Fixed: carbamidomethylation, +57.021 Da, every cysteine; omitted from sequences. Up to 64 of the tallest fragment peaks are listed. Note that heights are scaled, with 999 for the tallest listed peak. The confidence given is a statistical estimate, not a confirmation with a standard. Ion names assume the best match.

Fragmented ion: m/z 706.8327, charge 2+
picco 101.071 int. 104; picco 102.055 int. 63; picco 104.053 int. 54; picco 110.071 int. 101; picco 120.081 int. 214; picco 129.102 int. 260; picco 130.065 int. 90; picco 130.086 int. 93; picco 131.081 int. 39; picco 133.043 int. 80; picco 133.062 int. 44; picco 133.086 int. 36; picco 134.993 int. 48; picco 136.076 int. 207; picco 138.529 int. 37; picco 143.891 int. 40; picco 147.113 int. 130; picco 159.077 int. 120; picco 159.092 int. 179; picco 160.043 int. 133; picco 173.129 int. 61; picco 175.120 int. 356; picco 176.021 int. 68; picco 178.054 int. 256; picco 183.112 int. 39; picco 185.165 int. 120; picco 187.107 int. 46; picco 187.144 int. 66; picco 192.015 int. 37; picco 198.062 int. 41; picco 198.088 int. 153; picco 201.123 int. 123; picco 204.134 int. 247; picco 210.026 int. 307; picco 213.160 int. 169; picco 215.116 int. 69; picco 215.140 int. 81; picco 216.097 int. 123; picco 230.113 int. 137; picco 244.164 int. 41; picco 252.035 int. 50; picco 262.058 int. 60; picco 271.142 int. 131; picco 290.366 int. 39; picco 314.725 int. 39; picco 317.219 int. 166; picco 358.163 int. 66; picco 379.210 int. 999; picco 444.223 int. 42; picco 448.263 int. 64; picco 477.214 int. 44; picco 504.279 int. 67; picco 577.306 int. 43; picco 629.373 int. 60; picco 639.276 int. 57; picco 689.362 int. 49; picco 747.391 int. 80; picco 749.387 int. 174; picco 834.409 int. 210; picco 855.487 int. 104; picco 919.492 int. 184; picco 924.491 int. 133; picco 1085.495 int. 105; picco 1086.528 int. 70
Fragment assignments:
147.113 → y1 +K
204.134 → y2 +G
317.219 → y3 +L
448.263 → y4 +M
577.306 → y5 +E
749.387 → y7 +TA
919.492 → y9 +GL
159.077 → b2 +AS
216.097 → b3 +G
129.102 → y1-H2O
130.086 → y1-NH3
187.107 → y2-NH3
198.088 → b3-H2O
131.081 → a2
102.055 → immonium E
104.053 → immonium M
Sequence: ASGMM(+15.99)GLTAEMLGK
Estimated confidence: likely
Runners-up: ASGM(+15.99)MGLTAEMLGK - long shot
The doubt is over which residue is modified.
Precursor neutral mass: 1411.651 Da

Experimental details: Cleaved with trypsin. Recorded on Orbitrap Fusion. Where isotope peaks gave a fragment's charge, it was converted to its singly charged m/z.